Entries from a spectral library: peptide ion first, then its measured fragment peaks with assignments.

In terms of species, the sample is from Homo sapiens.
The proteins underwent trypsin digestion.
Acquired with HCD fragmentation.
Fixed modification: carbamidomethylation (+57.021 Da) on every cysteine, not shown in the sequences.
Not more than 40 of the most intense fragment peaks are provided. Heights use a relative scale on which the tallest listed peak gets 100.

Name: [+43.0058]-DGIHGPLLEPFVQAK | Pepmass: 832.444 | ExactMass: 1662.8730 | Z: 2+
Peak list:
- 120.081, 33 <immonium F>
- 129.102, 60 <y1-H2O>
- 130.086, 29 <y1-NH3>
- 147.113, 51 <y1>
- 175.119, 48
- 195.088, 35 <int HG>
- 217.134, 27 <int PF-CO>
- 218.150, 51 <y2>
- 228.134, 20 <int VQ>
- 245.129, 36 <int PF>
- 260.197, 30
- 314.146, 23
- 328.162, 26
- 328.198, 39 <y3-H2O>
- 329.182, 58 <y3-NH3>
- 346.209, 38 <y3>
- 361.245, 26
- 427.232, 22
- 445.278, 28 <y4>
- 466.205, 67 <b4>
- 472.256, 22 <int PFVQ>
- 475.230, 41
- 523.226, 34 <b5>
- 543.295, 21 <int PFVQA>
- 556.277, 66
- 574.287, 35
- 647.352, 32
- 668.375, 32 <y12^2>
- 689.399, 100 <y6>
- 733.363, 25 <b7>
- 769.457, 45
- 790.406, 88
- 816.383, 37
- 818.445, 24 <y7>
- 846.448, 28 <b8>
- 932.479, 27
- 975.490, 88 <b9>
- 1141.662, 41 <y10>
- 1198.685, 48 <y11>
- 1219.613, 23 <b11>
Confidence in the match: high

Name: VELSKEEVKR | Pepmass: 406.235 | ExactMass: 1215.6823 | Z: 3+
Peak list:
- 86.097, 41 <immonium L/I>
- 87.056, 7
- 101.072, 24
- 102.055, 22 <immonium E>
- 110.072, 15
- 129.103, 92
- 173.129, 8
- 175.119, 50 <y1>
- 183.149, 18
- 201.124, 100 <a2>
- 215.139, 35
- 216.135, 28 <int SK>
- 229.118, 47 <b2>
- 255.108, 13
- 272.136, 20
- 289.162, 74
- 303.214, 8 <y2>
- 367.208, 18
- 371.202, 10
- 386.224, 8 <y6-NH3^2>
- 394.736, 41 <y6^2>
- 402.245, 23
- 402.291, 6
- 438.251, 80 <y7^2>
- 472.251, 7
- 485.791, 7 <y8-H2O^2>
- 494.794, 99 <y8^2>
- 499.299, 82
- 531.324, 27 <y4>
- 550.309, 62 <y9-H2O^2>
- 559.316, 77 <y9^2>
- 586.296, 34
- 603.318, 20
- 652.310, 7
- 660.370, 68 <y5>
- 686.360, 8
- 697.327, 8
- 714.351, 8
- 788.461, 21 <y6>
- 875.499, 29 <y7>
Confidence in the match: high